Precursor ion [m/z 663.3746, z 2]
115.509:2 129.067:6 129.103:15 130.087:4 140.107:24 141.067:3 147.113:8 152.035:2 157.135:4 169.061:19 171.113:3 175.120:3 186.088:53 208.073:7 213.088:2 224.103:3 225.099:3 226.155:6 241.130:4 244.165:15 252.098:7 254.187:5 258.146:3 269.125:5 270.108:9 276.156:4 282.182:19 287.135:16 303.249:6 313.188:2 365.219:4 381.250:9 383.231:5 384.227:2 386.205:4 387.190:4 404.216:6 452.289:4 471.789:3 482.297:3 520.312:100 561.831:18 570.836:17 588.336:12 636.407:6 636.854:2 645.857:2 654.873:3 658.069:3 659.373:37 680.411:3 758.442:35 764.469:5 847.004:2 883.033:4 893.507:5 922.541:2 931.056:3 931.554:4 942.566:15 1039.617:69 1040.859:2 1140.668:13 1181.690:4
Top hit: GQTPK[Propionyl]VAK[Propionyl]QEK
ID confidence: good
Mods: propionylation on K5 and propionylation on K8
Formula: C58H100N16O19
Calculated monoisotopic mass: 1324.7351 Da
Error: -0.3 ppm
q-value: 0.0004
Protein's organism: Homo sapiens
Observed mass: 1324.735 Da
Order not shown by the fragments: G1-Q2
Marked peaks:
115.509 2 n/a
129.067 6 n/a
129.103 15 y(1)-H2O
130.087 4 y(1)-NH3
140.107 24 n/a
141.067 3 n/a
147.113 8 y(1)
152.035 2 n/a
157.135 4 n/a
169.061 19 b(2)-NH3
171.113 3 internal VA
175.120 3 n/a
186.088 53 b(2)
208.073 7 n/a
213.088 2 n/a
224.103 3 n/a
225.099 3 n/a
226.155 6 n/a
241.130 4 n/a
244.165 15 n/a
252.098 7 n/a
254.187 5 internal PK[Propionyl]-CO
258.146 3 y(2)-H2O
269.125 5 b(3)-H2O
270.108 9 b(3)-NH3
276.156 4 y(2)
282.182 19 internal PK[Propionyl]
287.135 16 b(3)
303.249 6 n/a
313.188 2 internal K[Propionyl]Q
365.219 4 internal TPK[Propionyl]-H2O
381.250 9 internal PK[Propionyl]V
383.231 5 internal TPK[Propionyl]
384.227 2 internal AK[Propionyl]Q
386.205 4 y(3)-H2O
387.190 4 y(3)-NH3
404.216 6 y(3)
452.289 4 internal PK[Propionyl]VA
471.789 3 y(7)++
482.297 3 internal TPK[Propionyl]V
520.312 100 y(8)++
561.831 18 y(9)-H2O++
570.836 17 y(9)++
588.336 12 y(4)
636.407 6 internal PK[Propionyl]VAK[Propionyl]
636.854 2 n/a
645.857 2 n/a
654.873 3 n/a
658.069 3 n/a
659.373 37 y(5)
680.411 3 n/a
758.442 35 y(6)
764.469 5 internal PK[Propionyl]VAK[Propionyl]Q
847.004 2 n/a
883.033 4 n/a
893.507 5 n/a
922.541 2 b(8)
931.056 3 n/a
931.554 4 n/a
942.566 15 y(7)
1039.617 69 y(8)
1040.859 2 n/a
1140.668 13 y(9)
1181.690 4 n/a

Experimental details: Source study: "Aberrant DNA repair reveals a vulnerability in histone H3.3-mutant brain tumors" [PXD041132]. This one is from Homo sapiens. Experimental condition: strain: U2OS; material: cells (histone gel bands from total extract). Digestion: trypsin. The mass spectrometer used was Q Exactive HF, with HCD as the fragmentation method.